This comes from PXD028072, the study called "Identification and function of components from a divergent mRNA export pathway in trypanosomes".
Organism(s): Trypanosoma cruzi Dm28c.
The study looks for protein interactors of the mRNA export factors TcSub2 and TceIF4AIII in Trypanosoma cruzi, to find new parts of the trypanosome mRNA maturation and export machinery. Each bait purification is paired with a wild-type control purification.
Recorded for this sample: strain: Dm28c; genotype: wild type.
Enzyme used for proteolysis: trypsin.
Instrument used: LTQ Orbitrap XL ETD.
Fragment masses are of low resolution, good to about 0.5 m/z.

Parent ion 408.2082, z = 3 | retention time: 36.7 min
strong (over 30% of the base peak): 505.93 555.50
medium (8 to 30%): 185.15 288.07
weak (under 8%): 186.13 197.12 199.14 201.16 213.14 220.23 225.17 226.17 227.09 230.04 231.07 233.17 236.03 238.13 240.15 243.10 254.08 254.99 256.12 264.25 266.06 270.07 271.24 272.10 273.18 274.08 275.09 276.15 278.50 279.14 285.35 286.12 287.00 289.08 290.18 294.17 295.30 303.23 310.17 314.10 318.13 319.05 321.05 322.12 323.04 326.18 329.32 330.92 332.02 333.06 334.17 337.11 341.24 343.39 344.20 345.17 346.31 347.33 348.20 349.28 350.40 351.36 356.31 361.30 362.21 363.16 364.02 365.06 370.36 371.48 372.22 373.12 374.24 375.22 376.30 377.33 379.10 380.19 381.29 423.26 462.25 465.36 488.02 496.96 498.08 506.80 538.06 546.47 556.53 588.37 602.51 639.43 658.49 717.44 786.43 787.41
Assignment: LVSHFTDEFK - 99%
Modified residues: none
Elemental formula: C57H83N13O17
Calculated mass: 1221.6030 Da
Precursor error: -0.2 ppm
Matched intensity: 47%
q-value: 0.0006
Source protein: Glucose-regulated protein 78 (TCDM_07868, V5B942)
Residues: 72-81
Organism: Trypanosoma cruzi
Neutral mass: 1221.603 Da
Order taken from the database: S3-H4, T6-E8, F9-K10
Ion assignments: 185.15 a2; 213.14 b2; 272.10 a3; 294.17 y2; 465.36 b8^2+; 505.93 y8^2+; 555.50 y9^2+; 639.43 y5; 786.43 y6; 787.41 y6 13C